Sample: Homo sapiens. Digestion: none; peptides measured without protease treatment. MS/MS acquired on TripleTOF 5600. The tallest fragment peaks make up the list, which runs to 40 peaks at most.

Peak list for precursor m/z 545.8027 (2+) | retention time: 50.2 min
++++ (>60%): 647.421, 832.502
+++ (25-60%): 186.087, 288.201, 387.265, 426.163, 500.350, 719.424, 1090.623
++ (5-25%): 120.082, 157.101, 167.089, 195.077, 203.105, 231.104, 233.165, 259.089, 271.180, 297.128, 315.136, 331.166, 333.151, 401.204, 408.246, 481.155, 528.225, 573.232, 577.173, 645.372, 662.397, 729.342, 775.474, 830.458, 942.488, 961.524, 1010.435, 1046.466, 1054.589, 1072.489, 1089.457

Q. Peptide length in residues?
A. A total of 9 residues.

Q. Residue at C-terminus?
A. That is leucine or isoleucine (L/I).

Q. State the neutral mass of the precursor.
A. Using (m/z − 1.00728) × 2, the mass is 1089.591 Da.

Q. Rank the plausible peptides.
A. EEGQFLVRI
ID confidence: 99%
Also possible: none found

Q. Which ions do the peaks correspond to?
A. y2 288.201; y3 387.265; y4 500.350; y5 647.421; y6 775.474; y7 832.502; y8 961.524; b2 259.089; y2-NH3 271.180; y7-NH3^2 408.246; b4-H2O 426.163; b5-H2O 573.232; int. GQ 186.087; int. GQF 333.151; Imm-F 120.082

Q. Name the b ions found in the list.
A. b2.